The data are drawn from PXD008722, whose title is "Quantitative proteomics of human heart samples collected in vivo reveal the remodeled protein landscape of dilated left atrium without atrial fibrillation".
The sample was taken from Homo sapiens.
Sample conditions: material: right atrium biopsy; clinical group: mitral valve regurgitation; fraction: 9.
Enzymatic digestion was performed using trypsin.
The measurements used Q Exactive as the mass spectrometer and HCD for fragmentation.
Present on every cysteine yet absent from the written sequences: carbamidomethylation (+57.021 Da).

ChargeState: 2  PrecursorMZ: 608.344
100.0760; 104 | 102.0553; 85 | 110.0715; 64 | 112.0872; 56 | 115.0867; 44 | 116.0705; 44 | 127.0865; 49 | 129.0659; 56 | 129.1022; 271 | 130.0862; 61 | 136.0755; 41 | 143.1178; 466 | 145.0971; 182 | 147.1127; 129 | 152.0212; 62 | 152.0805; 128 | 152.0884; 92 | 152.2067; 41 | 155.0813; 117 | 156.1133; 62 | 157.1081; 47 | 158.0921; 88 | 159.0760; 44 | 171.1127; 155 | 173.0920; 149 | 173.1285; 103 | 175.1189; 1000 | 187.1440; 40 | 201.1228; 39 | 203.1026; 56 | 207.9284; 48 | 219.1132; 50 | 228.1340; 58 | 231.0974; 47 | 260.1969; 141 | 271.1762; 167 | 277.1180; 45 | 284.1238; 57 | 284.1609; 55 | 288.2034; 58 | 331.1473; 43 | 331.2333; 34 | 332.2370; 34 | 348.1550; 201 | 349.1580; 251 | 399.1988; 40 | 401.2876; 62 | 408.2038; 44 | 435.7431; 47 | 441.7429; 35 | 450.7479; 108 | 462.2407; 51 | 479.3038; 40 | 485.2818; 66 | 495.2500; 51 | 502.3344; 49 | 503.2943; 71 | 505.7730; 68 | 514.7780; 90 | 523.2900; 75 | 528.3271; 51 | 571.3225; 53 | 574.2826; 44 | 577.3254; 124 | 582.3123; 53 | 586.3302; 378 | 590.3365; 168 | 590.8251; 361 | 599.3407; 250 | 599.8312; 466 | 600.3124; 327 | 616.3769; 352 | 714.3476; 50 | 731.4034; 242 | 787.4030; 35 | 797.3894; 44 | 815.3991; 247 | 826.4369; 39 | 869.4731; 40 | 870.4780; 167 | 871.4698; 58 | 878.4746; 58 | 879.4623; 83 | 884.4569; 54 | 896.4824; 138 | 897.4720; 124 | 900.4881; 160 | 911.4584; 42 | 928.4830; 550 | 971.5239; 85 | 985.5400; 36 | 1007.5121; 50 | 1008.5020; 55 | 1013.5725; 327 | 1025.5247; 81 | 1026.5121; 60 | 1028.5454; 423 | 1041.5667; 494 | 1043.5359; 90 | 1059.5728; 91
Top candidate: GLGTRDNTLIR
Probability: 99%
Close rivals: -
Mods: none
Monoisotopic mass: 1214.6731 Da
Share of listed intensity explained: 55%
Bond coverage: 8 of 10
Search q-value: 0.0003
From protein: Annexin A6 (ANXA6, P08133)
Taxon: Homo sapiens
Matched peaks: 112.0872 is imm. R-NH3, 143.1178 is a(2), 157.1081 is y(1)-H2O, 158.0921 is y(1)-NH3, 159.0760 is GT internal, 171.1127 is b(2), 175.1189 is y(1), 228.1340 is b(3), 271.1762 is y(2)-NH3, 288.2034 is y(2), 399.1988 is b(8)-H2O(2+), 401.2876 is y(3), 408.2038 is b(8)(2+), 435.7431 is y(7)-NH3(2+), 485.2818 is b(5), 502.3344 is y(4), 514.7780 is y(9)-NH3(2+), 523.2900 is y(9)(2+), 571.3225 is y(10)-NH3(2+), 599.3407 is precursor-H2O(2+), 599.8312 is precursor-NH3(2+), 600.3124 is b(6), 616.3769 is y(5), 714.3476 is b(7), 731.4034 is y(6), 787.4030 is a(8), 797.3894 is b(8)-H2O, 815.3991 is b(8), 870.4780 is y(7)-NH3, 900.4881 is a(9), 911.4584 is b(9)-NH3, 928.4830 is b(9), 971.5239 is y(8)-NH3, 1013.5725 is a(10), 1028.5454 is y(9)-NH3, 1041.5667 is b(10)